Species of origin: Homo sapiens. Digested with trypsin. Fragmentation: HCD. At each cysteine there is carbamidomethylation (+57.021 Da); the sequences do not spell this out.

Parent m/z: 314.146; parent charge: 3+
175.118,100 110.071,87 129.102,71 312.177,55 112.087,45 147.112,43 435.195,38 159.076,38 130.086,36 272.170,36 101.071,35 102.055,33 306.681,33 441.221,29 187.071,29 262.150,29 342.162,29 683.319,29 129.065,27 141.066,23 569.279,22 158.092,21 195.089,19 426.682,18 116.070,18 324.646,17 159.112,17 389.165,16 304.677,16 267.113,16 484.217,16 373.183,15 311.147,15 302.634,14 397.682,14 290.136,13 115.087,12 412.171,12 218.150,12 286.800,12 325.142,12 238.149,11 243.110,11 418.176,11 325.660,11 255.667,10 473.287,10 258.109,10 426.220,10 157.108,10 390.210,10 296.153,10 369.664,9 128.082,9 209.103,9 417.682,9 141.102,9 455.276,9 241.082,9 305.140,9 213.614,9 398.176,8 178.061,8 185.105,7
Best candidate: AGENQEHR
Certainty: very high, 99%
Elemental formula: C36H57N15O15
Explained intensity: 43%
Measured neutral mass: 939.416 Da
Ions assigned: {"y1+": 175.118, "y2+": 312.177, "y3+": 441.221, "y4+": 569.279, "y5+": 683.319, "y5++": 342.162, "y7++": 435.195, "b2+": 129.065, "b3+": 258.109, "y1-H2O+": 157.108, "y1-NH3+": 158.092, "y6-H2O++": 397.682, "y7-NH3++": 426.682, "a2+": 101.071, "E immonium": 102.055, "H immonium": 110.071, "R-NH3 immonium": 112.087}